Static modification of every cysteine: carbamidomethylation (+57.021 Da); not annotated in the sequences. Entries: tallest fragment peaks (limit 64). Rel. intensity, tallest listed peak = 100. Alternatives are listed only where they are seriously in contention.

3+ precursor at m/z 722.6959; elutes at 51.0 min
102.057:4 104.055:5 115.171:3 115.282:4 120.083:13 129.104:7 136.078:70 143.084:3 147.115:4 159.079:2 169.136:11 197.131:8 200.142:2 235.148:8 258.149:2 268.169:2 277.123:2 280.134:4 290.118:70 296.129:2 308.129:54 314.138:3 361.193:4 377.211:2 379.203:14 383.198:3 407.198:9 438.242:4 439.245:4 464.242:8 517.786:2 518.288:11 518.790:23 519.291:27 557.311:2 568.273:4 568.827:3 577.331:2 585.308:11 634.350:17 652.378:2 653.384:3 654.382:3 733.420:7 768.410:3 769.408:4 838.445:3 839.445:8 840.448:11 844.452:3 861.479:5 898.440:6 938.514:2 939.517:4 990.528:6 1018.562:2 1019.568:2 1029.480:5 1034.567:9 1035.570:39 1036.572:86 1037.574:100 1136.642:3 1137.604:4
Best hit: KNDNIPSEMFEQVGISTEK
Chance of being right: 90%
Modifications: none
Theoretical neutral mass: 2165.0310 Da
Matched intensity: 15%
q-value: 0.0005
From protein: ABC transporter permease (oppC, A0A1D2KNP5)
Protein's organism: Brochothrix thermosphacta
Peak identities:
  102.06 immonium E
  104.06 immonium M
  120.08 immonium F
  129.10 y1-H2O
  147.12 y1
  258.15 y2-H2O
  377.21 y3
  464.24 y4
  557.31 a5
  577.33 y5
  585.31 b5
  634.35 y6
  733.42 y7
  844.45 y8-NH3
  861.48 y8
  898.44 b8
  990.53 y9
  1029.48 b9
  1137.60 y10

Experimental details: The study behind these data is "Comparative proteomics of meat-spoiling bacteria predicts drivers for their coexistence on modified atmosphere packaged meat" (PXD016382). The peptides result from digestion with trypsin. Instrument = Q Exactive HF-X; fragmentation = HCD.